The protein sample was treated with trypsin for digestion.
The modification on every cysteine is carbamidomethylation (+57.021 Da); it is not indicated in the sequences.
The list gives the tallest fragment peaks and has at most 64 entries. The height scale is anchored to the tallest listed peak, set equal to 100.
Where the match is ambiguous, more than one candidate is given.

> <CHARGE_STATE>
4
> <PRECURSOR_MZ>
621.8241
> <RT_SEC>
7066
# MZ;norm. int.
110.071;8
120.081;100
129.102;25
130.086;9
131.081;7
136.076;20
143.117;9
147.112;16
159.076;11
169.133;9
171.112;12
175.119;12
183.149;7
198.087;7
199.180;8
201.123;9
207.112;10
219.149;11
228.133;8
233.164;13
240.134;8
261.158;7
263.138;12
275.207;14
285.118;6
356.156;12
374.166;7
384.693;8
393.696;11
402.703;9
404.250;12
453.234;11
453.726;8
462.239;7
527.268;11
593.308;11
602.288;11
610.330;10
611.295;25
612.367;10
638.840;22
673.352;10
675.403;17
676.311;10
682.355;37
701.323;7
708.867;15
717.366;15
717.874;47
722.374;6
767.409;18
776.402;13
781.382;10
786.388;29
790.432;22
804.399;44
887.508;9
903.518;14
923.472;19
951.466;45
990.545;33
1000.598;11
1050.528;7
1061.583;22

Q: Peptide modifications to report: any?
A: No modifications to list.

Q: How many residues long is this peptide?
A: 24 amino acid residues.

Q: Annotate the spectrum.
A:
120.081	imm(F)
717.874	y15(2+)
951.466	b8
804.399	b7
682.355	y14(2+)
990.545	y9
786.388	b7-18
129.102	y1-18
638.840	y13(2+)
790.432	y7
1061.583	y10
923.472	a8
767.409	y16(2+)
675.403	y6
147.112	y1
717.366	b6
708.867	y15-18(2+)
275.207	y2
903.518	y8
233.164	FL-28 internal
776.402	a7
171.112	LG internal
404.250	y3
393.696	b7-18(2+)
159.076	AS internal
673.352	y14-18(2+)
610.330	y12(2+)
130.086	y1-17
143.117	LG-28 internal
201.123	SL internal
402.703	b7(2+)
131.081	AS-28 internal
1050.528	b9
261.158	FL internal

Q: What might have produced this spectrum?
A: ERFLGNSFVASGGTASLDSAIEKK (99%)

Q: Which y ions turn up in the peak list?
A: y1, y2, y3, y6, y7, y8, y9, y10, y12, y13, y14, y15 and y16.

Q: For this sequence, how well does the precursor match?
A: The computed m/z is 621.8237; the error is therefore +0.7 ppm.